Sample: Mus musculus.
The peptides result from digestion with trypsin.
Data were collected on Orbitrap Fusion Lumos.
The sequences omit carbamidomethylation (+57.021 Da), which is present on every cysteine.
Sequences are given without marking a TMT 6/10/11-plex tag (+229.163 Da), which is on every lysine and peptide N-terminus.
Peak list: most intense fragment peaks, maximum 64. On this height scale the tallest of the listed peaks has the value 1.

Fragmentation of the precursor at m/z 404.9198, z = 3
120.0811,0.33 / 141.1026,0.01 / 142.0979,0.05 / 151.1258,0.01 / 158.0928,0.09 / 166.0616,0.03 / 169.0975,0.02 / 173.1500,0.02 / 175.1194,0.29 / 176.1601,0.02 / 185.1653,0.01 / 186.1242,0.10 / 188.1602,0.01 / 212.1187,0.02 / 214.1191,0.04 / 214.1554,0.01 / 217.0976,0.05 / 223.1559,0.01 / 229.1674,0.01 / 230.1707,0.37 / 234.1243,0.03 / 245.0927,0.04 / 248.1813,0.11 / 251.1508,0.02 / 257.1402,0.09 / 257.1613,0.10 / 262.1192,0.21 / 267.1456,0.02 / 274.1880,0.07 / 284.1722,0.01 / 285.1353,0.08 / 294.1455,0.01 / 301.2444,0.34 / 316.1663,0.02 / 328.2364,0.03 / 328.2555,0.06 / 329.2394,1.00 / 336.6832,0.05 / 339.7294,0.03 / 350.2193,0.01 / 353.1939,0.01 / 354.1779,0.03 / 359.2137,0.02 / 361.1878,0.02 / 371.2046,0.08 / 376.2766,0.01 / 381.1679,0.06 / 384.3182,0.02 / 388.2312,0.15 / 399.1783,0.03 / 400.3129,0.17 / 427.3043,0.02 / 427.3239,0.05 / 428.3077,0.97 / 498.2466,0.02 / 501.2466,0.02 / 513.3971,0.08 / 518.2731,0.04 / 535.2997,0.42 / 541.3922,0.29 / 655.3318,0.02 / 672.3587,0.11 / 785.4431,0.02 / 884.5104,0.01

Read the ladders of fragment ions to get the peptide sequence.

In neutral form, the 3+ precursor at m/z 404.9198 has a mass of 1211.738 Da.

We read the y series from the C-terminus, starting from water plus a proton (19.018):
y1 175.1194: +156.1016 = R
y2 274.1880: +99.0686 = V
y3 388.2312: +114.0432 = N
y4 535.2997: +147.0685 = F
y5 672.3587: +137.0590 = H
y6 785.4431: +113.0844 = L/I
y7 884.5104: +99.0673 = V
From: last y ion; to: whole peptide (MH+); difference: 328.23 = V with the terminal +229.16

b ions read from the N-terminal end; the starting point is a proton (1.007):
b1 329.2394: +328.2321 = V with the terminal +229.16
b2 428.3077: +99.0683 = V
b3 541.3922: +113.0845 = L/I

matched_peptide = VVIHFNVR; calculated_mass = 1211.734 Da. The ladders do not distinguish L from I.

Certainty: 99%
Interpreted peaks:
175.1194  y1
274.1880  y2
388.2312  y3
535.2997  y4
672.3587  y5
336.6832  y5^2+
785.4431  y6
884.5104  y7
329.2394  b1
428.3077  b2
541.3922  b3
339.7294  b4^2+
158.0928  y1-NH3
257.1613  y2-NH3
371.2046  y3-NH3
518.2731  y4-NH3
655.3318  y5-NH3
301.2444  a1
400.3129  a2
513.3971  a3
186.1242  int NV-CO
214.1191  int NV
223.1559  int IH-CO
234.1243  int FN-CO
251.1508  int IH
257.1402  int HF-CO
262.1192  int FN
285.1353  int HF
350.2193  int VIH
361.1878  int FNV
399.1783  int HFN
498.2466  int HFNV
120.0811  imm F
230.1707  cleaved tag